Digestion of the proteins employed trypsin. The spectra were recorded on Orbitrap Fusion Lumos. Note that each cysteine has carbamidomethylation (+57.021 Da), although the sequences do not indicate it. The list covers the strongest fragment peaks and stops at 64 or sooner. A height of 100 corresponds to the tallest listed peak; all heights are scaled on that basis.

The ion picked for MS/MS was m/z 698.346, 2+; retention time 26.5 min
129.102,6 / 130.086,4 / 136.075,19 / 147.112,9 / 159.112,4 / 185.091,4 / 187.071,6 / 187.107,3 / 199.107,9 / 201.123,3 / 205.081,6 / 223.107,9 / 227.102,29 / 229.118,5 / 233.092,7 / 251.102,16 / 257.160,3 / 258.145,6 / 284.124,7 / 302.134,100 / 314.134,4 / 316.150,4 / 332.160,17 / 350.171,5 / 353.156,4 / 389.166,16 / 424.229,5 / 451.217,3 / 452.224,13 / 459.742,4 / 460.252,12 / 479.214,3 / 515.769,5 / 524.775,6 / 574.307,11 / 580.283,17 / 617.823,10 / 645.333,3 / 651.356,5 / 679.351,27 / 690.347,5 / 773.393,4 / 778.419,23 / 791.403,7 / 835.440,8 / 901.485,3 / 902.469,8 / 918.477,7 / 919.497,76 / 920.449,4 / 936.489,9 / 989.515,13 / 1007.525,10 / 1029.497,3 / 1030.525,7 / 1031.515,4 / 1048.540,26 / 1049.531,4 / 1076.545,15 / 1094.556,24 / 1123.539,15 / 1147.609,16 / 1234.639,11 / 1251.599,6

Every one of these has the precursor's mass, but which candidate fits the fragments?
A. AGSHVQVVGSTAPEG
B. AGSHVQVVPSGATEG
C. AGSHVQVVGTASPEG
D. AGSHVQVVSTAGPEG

C - AGSHVQVVGTASPEG. Per candidate, the matched b and y ions number 9 for A, 6 for B, 12 for C and 8 for D.

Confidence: near certain
Peak labels: 205.08 is y2, 302.13 is y3, 389.17 is y4, 353.16 is b4, 452.22 is b5, 580.28 is b6, 679.35 is b7, 778.42 is b8, 835.44 is b9, 936.49 is b10, 1007.53 is b11, 1094.56 is b12, 187.07 is y2-H2O, 284.12 is y3-H2O, 918.48 is b10-H2O, 459.74 is b10-H2O++, 989.52 is b11-H2O, 1076.55 is b12-H2O, 424.23 is a5, 651.36 is a7, 185.09 is int(SP), 199.11 is int(PE-CO), 227.10 is int(PE), 258.15 is int(VGT), 314.13 is int(SPE)